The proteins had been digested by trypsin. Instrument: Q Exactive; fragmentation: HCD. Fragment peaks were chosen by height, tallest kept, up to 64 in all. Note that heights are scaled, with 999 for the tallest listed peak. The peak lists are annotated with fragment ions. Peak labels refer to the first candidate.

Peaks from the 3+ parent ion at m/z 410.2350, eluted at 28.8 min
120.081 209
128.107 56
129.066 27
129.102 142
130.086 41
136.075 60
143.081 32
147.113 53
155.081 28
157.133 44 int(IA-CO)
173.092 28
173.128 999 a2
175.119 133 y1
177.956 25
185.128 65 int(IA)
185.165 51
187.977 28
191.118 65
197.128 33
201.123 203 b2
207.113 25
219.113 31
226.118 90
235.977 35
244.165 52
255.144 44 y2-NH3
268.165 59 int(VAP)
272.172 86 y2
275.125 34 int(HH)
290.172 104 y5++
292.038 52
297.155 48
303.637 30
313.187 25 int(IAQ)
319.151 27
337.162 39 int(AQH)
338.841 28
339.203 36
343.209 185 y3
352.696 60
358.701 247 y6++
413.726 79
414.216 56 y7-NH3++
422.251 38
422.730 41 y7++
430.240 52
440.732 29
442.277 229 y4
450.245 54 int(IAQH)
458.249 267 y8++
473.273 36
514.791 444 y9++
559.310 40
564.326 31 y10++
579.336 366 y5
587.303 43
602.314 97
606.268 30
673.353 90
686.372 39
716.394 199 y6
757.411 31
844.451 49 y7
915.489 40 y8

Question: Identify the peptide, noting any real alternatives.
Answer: TVIAQHHVAPR - 99%

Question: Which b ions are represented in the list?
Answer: b2.

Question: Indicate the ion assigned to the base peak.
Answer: The peak at m/z 173.128 is assigned to a2, which represents the first 2 residues (TV), charge 1+, minus CO.